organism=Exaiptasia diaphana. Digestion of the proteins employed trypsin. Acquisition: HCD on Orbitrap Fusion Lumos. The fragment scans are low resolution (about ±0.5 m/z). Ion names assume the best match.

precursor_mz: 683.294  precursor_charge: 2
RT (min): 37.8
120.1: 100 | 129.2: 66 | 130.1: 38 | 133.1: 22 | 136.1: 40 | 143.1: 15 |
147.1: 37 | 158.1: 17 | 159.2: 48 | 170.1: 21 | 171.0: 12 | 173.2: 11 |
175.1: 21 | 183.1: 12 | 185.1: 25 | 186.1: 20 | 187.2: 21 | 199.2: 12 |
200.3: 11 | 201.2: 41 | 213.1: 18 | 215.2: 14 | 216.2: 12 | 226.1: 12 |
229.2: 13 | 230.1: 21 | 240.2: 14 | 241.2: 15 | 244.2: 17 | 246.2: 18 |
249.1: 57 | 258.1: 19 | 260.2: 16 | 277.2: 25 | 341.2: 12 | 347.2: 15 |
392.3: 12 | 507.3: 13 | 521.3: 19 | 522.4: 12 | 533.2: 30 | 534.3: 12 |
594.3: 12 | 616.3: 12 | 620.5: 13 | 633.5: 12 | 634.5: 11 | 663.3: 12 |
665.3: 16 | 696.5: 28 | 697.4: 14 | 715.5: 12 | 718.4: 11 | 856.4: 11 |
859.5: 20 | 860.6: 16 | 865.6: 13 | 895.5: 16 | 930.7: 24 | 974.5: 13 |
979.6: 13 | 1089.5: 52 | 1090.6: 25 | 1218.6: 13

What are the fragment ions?
| m/z | ion |
|---|---|
| 147.1 | y1 |
| 260.2 | y2 |
| 347.2 | y3 |
| 533.2 | y5 |
| 696.5 | y6 |
| 859.5 | y7 |
| 974.5 | y8 |
| 1089.5 | y9 |
| 1218.6 | y10 |
| 277.2 | b2 |
| 392.3 | b3 |
| 507.3 | b4 |
| 129.2 | y1-H2O |
| 249.1 | a2 |
| 136.1 | Imm-Y |
| 534.3 | y5 isotope |
| 697.4 | y6 isotope |
| 1090.6 | y9 isotope |

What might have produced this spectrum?
FEDDYYGESIK - 99%

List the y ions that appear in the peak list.
y1, y2, y3, y5, y6, y7, y8, y9 and y10.

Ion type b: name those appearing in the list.
b2, b3 and b4.

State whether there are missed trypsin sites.
Missed cleavages: none.